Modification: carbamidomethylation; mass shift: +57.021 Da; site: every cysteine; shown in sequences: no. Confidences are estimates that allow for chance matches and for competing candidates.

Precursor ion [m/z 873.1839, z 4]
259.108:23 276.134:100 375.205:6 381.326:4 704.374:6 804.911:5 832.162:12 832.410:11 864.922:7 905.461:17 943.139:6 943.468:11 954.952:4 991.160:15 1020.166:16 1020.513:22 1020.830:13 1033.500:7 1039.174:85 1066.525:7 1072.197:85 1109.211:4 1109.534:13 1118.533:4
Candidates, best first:
  FQVGSGSSSYARPAVADAGHHAPARNPVAEQQAR, weak
Neutral mass: 3488.706 Da
Fragment ions:
* 259.108 = b2-NH3
* 276.134 = b2
* 375.205 = b3
* 704.374 = y13++
* 905.461 = y17++
* 943.139 = y27+++
* 943.468 = y27+++ isotope
* 991.160 = y29+++
* 1020.166 = y30+++
* 1039.174 = y31+++
* 1072.197 = y32+++

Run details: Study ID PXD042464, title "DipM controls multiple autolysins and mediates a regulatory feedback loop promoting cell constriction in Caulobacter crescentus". organism=Caulobacter vibrioides. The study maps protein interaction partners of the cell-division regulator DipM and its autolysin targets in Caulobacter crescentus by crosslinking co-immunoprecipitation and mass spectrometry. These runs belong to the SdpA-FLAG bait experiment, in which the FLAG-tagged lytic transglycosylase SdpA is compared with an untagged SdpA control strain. Sample details: strain: NA1000 derivative; material: cells; extract: anti-FLAG co-immunoprecipitation after formaldehyde crosslinking. Protease: trypsin. Instrument: Q Exactive Plus; fragmentation: HCD.